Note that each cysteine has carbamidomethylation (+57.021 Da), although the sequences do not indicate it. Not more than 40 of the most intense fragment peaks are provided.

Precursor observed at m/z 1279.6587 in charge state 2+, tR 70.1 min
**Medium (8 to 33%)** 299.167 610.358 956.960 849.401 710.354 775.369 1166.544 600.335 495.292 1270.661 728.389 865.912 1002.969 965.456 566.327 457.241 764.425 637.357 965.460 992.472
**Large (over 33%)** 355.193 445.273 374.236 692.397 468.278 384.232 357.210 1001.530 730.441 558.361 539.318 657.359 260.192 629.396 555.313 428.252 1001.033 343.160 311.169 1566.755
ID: LGGRPTYEEYLGTEYVTAIANLK (strong)
Modifications: none
Theoretical neutral mass: 2557.3064 Da
Error: -1.4 ppm
Share of listed intensity explained: 49%
Bond coverage: 9 of 22
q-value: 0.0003
Measured neutral mass: 2557.303 Da
Peaks accounted for:
m/z 445.273: y_4
m/z 374.236: y_3
m/z 384.232: b_4
m/z 357.210: y_3-NH3
m/z 730.441: y_7
m/z 558.361: y_5
m/z 260.192: y_2
m/z 629.396: y_6
m/z 428.252: y_4-NH3
m/z 1566.755: b_14
m/z 299.167: IAN internal
m/z 956.960: b_17-NH3++
m/z 710.354: b_13-H2O++
m/z 775.369: b_14-NH3++
m/z 1166.544: b_10
m/z 1270.661: prec-H2O++
m/z 965.460: b_17++
m/z 992.472: b_18-NH3++

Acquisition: The digestion used trypsin. Instrument = impact II.